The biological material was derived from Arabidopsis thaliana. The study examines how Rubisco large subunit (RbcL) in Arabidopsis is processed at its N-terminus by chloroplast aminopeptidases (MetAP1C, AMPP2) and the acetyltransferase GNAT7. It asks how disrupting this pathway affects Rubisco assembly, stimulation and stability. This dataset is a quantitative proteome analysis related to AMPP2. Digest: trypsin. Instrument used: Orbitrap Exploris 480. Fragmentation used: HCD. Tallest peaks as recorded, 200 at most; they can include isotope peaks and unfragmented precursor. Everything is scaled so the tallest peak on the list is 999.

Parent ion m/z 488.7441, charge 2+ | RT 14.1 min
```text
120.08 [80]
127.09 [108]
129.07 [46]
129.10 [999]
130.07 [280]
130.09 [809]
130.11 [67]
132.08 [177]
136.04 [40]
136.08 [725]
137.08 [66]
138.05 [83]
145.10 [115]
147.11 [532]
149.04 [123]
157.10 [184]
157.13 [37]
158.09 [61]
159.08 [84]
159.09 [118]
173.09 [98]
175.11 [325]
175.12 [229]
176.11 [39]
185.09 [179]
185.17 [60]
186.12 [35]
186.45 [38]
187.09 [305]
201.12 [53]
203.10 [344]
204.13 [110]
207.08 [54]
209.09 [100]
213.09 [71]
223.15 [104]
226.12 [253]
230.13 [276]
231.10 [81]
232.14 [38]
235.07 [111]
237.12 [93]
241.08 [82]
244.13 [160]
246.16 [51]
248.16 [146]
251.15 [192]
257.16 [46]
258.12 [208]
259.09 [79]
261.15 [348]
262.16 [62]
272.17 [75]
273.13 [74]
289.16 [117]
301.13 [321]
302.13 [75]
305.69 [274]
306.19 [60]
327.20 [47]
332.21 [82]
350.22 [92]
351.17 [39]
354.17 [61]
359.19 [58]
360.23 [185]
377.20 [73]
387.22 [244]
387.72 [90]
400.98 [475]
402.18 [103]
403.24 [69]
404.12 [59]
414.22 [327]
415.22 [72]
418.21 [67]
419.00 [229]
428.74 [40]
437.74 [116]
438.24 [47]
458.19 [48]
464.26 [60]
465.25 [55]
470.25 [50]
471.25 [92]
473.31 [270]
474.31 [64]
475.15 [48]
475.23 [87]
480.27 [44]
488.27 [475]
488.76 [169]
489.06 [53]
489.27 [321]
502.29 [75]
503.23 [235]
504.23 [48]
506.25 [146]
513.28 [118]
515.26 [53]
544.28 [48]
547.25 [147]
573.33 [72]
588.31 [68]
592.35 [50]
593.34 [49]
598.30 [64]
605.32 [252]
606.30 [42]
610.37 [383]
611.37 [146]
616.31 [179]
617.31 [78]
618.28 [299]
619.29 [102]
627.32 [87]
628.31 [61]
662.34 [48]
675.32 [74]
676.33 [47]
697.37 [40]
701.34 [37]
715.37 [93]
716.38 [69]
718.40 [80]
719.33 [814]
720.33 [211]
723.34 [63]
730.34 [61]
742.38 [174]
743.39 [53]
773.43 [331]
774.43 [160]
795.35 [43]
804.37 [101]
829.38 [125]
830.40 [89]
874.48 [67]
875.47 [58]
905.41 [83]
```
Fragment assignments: 147.11 y1; 248.16 y2; 377.20 y3; 506.25 y4; 605.32 y5; 718.40 y6; 259.09 b2; 471.25 b4; 129.10 y1-H2O; 130.09 y1-NH3; 359.19 y3-H2O; 241.08 b2-H2O; 354.17 b3-H2O; 231.10 a2; 130.11 y1-H2O iso1
Proposed peptide: EEIVEETK
Estimated confidence: 90%
Molecular formula: C41H69N9O18 | Monoisotopic mass: 975.4761 Da | Mass error: -2.5 ppm | Intensity explained: 18% | Neutral mass: 975.474 Da | Residues the ladder does not order: none